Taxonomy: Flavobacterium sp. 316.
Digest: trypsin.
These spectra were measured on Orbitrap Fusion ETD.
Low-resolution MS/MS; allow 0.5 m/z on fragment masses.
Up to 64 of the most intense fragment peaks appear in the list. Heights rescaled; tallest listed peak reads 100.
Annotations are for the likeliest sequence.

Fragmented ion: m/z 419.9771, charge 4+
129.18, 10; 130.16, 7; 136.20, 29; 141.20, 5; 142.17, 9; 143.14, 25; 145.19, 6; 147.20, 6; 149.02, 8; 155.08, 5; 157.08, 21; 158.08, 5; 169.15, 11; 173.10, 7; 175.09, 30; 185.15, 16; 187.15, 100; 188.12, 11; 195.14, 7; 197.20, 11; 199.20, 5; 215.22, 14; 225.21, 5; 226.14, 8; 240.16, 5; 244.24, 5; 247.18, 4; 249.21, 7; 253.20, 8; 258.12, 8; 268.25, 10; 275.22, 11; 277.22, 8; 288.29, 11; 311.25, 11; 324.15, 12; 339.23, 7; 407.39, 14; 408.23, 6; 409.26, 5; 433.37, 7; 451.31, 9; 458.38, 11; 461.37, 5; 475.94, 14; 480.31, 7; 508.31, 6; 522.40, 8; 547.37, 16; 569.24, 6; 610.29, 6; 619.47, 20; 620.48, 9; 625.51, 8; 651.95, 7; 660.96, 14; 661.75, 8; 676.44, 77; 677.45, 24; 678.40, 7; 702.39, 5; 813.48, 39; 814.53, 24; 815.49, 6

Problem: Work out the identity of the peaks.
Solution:
175.09: y1
288.29: y2
451.31: y3
522.40: y4
619.47: y5
676.44: y6
813.48: y7
407.39: y7^2
475.94: y8^2
625.51: y11^2
660.96: y12^2
143.14: b2
244.24: b3
136.20: immonium Y
620.48: y5 M+1
677.45: y6 M+1
814.53: y7 M+1

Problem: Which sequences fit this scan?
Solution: AATIALADHHGPAYLR
Assignment confidence: 0.99

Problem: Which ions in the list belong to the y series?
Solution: y1, y2, y3, y4, y5, y6, y7, y8, y11 and y12.

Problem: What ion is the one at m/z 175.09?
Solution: m/z 175.09 represents y1, namely the last residue (R), charge 1+.

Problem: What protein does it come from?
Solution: Transketolase (BWK62_12515, A0A246G8H3, Flavobacterium columnare), residues 152 to 167 (not unique: other genes encoding it, 5).